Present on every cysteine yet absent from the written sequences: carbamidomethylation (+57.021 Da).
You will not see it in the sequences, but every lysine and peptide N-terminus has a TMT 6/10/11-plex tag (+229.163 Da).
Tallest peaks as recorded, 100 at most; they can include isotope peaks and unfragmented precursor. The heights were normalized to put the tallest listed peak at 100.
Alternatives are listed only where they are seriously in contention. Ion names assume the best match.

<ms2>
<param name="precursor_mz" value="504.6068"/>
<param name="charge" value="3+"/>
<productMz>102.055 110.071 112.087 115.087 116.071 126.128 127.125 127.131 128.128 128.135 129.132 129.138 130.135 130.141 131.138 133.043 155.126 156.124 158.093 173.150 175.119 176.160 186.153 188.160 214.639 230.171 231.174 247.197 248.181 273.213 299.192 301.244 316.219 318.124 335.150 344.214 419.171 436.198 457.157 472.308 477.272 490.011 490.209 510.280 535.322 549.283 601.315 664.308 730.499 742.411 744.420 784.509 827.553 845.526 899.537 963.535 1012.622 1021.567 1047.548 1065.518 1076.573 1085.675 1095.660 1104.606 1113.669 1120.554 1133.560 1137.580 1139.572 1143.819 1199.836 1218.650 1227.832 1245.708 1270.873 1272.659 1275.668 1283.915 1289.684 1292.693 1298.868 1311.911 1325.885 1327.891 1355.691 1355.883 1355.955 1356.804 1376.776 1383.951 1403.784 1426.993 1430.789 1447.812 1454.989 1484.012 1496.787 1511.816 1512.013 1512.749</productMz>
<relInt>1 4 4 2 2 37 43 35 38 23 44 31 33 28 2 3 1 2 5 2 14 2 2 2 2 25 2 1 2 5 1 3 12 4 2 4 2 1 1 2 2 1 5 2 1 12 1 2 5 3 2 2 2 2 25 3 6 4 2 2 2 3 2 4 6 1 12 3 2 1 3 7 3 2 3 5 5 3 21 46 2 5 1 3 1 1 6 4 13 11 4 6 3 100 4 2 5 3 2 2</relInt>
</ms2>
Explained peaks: 175.12: y1; 335.15: y2; 436.20: y3; 549.28: y4; 664.31: y5; 1021.57: y6; 344.21: b1; 963.54: b4; 158.09: y1-NH3; 318.12: y2-NH3; 419.17: y3-NH3; 1104.61: y7-CH4SO; 784.51: b3-CH4SO; 899.54: b4-CH4SO; 1012.62: b5-CH4SO; 1113.67: b6-CH4SO; 316.22: a1; 1511.82: prec; 112.09: immonium R-NH3; 133.04: immonium C(cam); 230.17: whole tag; 126.13: reporter; 127.13: reporter; 127.13: reporter; 128.13: reporter; 128.14: reporter; 129.13: reporter; 129.14: reporter; 130.14: reporter; 130.14: reporter; 131.14: reporter; 231.17: whole tag isotope
Leading candidate: NM[Oxidation]KDLTCR 90%
Monoisotopic mass: 1510.8002 Da | Bonds covered: 7 of 7 | Taxon: Homo sapiens | Residues the ladder does not order: none

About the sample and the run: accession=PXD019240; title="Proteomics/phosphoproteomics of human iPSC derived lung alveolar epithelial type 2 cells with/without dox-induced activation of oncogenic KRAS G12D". Material from Homo sapiens was analysed. Sample details: strain: iPSC line with NKX2-1 GFP and SFTPC tdTomato reporters; material: iPSC-derived alveolar epithelial type 2 cells; genotype: doxycycline-inducible KRAS G12D in AAVS1; extract: whole proteome; tmt mix: doxycycline vs vehicle. Digestion of the proteins employed trypsin. MS used: Q Exactive HF-X. The software merged each recognised isotope cluster into one peak at charge 1.